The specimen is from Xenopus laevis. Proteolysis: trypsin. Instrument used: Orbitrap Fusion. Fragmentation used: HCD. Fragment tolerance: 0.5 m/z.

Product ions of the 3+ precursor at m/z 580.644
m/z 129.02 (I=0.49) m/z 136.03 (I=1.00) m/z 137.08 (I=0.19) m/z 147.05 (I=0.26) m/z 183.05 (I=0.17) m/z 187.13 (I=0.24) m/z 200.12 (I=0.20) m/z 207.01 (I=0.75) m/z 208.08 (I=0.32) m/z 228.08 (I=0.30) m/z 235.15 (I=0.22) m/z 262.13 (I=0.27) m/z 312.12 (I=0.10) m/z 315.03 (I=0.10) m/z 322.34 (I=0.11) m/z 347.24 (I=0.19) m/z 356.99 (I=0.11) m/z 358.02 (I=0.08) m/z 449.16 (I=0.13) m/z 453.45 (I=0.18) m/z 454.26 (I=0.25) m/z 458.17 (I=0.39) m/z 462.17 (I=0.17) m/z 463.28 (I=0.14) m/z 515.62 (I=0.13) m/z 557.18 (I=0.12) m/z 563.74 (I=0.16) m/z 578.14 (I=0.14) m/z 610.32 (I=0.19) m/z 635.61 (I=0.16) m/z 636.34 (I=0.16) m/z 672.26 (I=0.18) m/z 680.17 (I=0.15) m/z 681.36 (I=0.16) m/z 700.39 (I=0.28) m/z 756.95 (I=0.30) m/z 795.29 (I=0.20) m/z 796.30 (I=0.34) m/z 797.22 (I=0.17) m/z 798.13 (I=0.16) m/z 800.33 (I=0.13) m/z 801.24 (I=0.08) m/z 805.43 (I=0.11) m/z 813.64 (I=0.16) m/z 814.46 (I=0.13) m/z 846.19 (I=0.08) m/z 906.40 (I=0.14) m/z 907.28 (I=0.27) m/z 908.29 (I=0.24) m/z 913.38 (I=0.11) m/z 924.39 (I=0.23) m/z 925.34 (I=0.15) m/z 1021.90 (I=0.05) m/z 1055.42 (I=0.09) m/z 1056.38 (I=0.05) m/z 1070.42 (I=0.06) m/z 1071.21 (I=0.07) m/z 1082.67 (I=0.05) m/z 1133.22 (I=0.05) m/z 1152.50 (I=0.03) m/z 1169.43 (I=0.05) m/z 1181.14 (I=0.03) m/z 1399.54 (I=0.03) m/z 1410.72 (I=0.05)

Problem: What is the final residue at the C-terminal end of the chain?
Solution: Lysine (K).

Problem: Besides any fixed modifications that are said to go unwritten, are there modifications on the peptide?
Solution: No modifications to list.

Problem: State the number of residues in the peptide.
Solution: Number of residues: 15.

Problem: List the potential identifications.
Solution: INLEDNQIKDVPVDK - high, 99%

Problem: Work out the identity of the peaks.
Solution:
129.02: y1-H2O
458.17: y4
228.08: b2
756.95: y13²⁺
700.39: y12²⁺
262.13: y2
147.05: y1
200.12: a2
672.26: y6
681.36: b12-H2O²⁺ or b6-H2O
635.61: y11²⁺
578.14: y10²⁺
800.33: y7
557.18: y5
913.38: y8
801.24: y7 iso1
1399.54: y12

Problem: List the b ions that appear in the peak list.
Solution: b2.

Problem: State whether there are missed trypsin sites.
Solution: The missed-cleavage count is 1, with no cut after K9.

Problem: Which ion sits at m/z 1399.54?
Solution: The m/z 1399.54 peak is y12, meaning the last 12 residues (EDNQIKDVPVDK), charge 1+.